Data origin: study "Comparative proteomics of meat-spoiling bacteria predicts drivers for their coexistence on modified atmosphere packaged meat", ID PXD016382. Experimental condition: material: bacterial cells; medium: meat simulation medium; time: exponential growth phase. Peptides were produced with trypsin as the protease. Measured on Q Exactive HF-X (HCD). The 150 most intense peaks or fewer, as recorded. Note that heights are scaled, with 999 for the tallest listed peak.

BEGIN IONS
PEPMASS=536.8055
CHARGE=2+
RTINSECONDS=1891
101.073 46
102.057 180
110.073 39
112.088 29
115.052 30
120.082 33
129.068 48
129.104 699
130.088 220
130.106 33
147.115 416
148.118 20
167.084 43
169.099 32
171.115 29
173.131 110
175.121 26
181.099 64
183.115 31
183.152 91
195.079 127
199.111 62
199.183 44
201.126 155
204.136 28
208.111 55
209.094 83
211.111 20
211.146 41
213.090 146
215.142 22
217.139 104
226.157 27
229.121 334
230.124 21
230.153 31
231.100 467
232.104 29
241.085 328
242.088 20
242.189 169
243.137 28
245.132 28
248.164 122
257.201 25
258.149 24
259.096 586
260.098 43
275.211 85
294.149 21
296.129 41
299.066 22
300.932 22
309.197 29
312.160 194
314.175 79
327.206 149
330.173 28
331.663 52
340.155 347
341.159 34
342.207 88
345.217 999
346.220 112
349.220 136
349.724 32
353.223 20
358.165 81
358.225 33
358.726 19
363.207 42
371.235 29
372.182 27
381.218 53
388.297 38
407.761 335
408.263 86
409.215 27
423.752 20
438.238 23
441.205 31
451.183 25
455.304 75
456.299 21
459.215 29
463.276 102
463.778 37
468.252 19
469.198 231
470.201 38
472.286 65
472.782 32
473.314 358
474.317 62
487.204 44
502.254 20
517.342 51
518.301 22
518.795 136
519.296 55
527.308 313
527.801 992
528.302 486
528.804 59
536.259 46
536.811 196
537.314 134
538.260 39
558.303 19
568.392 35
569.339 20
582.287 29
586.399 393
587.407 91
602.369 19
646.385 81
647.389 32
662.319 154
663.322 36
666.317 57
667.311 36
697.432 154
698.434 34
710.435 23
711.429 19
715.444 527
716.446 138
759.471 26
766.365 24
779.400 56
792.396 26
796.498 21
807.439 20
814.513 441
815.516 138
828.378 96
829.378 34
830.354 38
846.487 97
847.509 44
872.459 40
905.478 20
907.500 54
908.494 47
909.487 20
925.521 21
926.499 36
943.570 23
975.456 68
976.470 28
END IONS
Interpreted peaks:
102.057 a1
129.104 y1-H2O
130.088 y1-NH3
130.106 y1-H2O M+1
147.115 y1
148.118 y1 M+1
171.115 internal PT-CO
181.099 internal PT-H2O
199.111 internal PT
201.126 internal EV-CO
211.111 internal EV-H2O
215.142 internal EL-CO
226.157 internal KP
229.121 internal EV
230.124 internal EV M+1
230.153 y2-H2O
231.100 a2
232.104 a2 M+1
241.085 b2-H2O
242.088 b2-H2O M+1
242.189 internal LK
243.137 internal EL
248.164 y2
259.096 b2
260.098 b2 M+1
327.206 y3-H2O
330.173 a3
340.155 b3-H2O
341.159 b3-H2O M+1
342.207 internal VEL
345.217 y3
346.220 y3 M+1
349.220 y6-H2O^2
349.724 y6-H2O^2 M+1
353.223 internal ELK-H2O
358.165 b3
358.225 y6^2
358.726 y6^2 M+1
371.235 internal ELK
407.761 y7^2
408.263 y7^2 M+1
455.304 y4-H2O
459.215 a4
463.276 y8-H2O^2
463.778 y8-H2O^2 M+1
469.198 b4-H2O
470.201 b4-H2O M+1
472.286 y8^2
473.314 y4
474.317 y4 M+1
487.204 b4
527.801 parent-H2O^2
528.302 parent-H2O^2 M+1
528.804 parent-H2O^2 M+2
568.392 y5-H2O
582.287 b5-H2O
586.399 y5
587.407 y5 M+1
697.432 y6-H2O
698.434 y6-H2O M+1
715.444 y6
716.446 y6 M+1
796.498 y7-H2O
807.439 b7-H2O
814.513 y7
815.516 y7 M+1
926.499 b8
Best hit: EEVELKPTK
Confidence: 0.99
Mods: none; Formula: C47H81N11O17; Calculated mass: 1071.5812 Da; Error: +14.2 ppm; Intensity explained: 72%; Bonds covered: 8 of 8; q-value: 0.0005; Observed mass: 1071.596 Da; Cleavage: one end was not made by the enzyme; Stretches of unproven order: none